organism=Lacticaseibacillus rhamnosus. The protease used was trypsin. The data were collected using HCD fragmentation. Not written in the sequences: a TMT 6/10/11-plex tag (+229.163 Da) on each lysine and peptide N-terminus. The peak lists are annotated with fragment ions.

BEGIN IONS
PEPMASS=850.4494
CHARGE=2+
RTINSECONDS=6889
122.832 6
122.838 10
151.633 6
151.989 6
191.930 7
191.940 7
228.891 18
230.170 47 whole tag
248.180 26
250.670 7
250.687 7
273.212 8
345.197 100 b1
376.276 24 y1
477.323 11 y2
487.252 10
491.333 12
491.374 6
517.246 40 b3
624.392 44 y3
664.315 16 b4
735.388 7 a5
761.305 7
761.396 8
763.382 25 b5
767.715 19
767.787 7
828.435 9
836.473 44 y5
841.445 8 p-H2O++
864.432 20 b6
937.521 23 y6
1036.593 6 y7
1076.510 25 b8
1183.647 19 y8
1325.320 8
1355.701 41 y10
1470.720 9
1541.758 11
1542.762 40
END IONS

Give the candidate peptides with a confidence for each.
{"N[Deamidated]GDFVTPDFTK": "confident, 99%"}

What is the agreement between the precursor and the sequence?
Referenced to the computed m/z of 850.4508, the error is -1.6 ppm.

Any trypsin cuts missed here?
It has none.

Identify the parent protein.
LTA synthase family protein (CYJ91_14305, A0AAP8LUX8), residues 570 to 580 (other genes whose proteins hold it: 2).